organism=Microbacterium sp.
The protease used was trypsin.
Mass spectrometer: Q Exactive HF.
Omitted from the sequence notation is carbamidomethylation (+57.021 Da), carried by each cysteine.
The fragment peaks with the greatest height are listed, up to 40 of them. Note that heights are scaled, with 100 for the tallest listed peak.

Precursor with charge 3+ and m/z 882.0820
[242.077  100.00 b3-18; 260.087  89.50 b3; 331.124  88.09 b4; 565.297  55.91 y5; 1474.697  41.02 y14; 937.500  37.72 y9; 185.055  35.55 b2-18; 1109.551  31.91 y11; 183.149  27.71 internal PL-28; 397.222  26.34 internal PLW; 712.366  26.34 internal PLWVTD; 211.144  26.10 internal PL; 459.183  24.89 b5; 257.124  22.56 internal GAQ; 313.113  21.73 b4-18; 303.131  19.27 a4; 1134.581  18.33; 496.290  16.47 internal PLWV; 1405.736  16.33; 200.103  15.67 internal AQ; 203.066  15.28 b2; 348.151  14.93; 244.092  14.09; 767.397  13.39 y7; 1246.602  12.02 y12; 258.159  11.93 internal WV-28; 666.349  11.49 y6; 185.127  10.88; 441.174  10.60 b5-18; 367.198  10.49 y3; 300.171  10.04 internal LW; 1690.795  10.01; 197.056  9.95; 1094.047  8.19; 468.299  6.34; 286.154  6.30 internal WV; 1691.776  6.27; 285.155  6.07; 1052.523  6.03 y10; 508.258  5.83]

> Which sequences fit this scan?
DSGAQPLWVTDPMHGN[Deamidated]GITTPTGYK
Confidence: 99%

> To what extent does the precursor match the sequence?
Error in ppm: -1.3 (calculated m/z 882.0831).

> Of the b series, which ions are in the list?
b2, b3, b4 and b5.

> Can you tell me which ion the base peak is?
The signal at m/z 242.077 is annotated b3-18: the first 3 residues (DSG), charge 1+ after loss of water.